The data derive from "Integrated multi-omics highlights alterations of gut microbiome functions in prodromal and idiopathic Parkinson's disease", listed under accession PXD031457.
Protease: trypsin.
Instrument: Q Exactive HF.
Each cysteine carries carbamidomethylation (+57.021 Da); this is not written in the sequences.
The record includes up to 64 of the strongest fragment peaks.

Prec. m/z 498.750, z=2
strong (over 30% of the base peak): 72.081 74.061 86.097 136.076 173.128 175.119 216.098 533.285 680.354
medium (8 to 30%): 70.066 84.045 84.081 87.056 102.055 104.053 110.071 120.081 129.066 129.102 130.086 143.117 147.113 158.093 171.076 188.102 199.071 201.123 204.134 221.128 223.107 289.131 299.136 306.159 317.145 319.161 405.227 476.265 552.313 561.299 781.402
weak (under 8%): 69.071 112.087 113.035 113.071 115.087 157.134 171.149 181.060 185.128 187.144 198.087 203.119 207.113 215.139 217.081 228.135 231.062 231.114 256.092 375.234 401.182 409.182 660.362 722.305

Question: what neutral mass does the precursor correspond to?
995.485 Da, calculated as (m/z − 1.00728) × 2.

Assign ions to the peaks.
- 175.119: y1
- 306.159: y2
- 405.227: y3
- 476.265: y4
- 533.285: y5
- 680.354: y6
- 781.402: y7
- 216.098: b2
- 317.145: b3
- 158.093: y1-NH3
- 289.131: y2-NH3
- 198.087: b2-H2O
- 199.071: b2-NH3
- 299.136: b3-H2O
- 74.061: a1
- 188.102: a2
- 129.066: internal GA
- 203.119: internal VM-CO
- 228.135: internal GAV
- 231.114: internal VM
- 72.081: V immonium
- 87.056: N immonium
- 104.053: M immonium
- 112.087: R-NH3 immonium
- 120.081: F immonium

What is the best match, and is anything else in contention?
TNTFGAVMR 0.99

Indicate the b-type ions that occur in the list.
b2 and b3.

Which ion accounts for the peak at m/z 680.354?
m/z 680.354 corresponds to y6, i.e. the last 6 residues (FGAVMR), charge 1+.

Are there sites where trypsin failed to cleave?
It has none.